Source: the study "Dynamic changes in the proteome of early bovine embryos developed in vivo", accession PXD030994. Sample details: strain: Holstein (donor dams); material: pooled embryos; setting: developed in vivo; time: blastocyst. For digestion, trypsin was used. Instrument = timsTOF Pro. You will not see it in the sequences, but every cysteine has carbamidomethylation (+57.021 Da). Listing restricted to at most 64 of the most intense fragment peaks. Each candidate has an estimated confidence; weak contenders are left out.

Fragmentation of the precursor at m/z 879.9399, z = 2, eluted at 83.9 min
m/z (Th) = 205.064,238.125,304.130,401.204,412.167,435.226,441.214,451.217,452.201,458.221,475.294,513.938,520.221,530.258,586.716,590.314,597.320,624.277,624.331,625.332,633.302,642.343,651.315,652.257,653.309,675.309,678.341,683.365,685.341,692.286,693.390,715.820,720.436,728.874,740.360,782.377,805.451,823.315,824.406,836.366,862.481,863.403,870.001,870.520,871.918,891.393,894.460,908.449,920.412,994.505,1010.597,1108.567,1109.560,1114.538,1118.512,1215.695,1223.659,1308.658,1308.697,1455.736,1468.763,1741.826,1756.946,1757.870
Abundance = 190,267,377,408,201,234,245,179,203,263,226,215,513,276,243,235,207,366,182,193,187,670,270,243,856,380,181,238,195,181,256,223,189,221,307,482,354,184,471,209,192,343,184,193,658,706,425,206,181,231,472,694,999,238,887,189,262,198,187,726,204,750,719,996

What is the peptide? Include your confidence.
#1 GM(ox)VFSINLGFSDLTNK (0.99)

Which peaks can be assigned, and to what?
y4 475.29
y5 590.31
y7 824.41
y8²⁺ 441.21
y9 994.51
y10 1108.57
y12 1308.70
y13 1455.74
b2 205.06
b3 304.13
b6 651.32
b5-H2O 520.22
b6-H2O 633.30

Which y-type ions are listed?
y4, y5, y7, y8, y9, y10, y12 and y13.

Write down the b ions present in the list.
b2, b3 and b6.

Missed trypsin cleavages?
No missed cleavages.

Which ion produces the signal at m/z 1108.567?
At m/z 1108.567 the ion is y10, which denotes the last 10 residues (NLGFSDLTNK), charge 1+.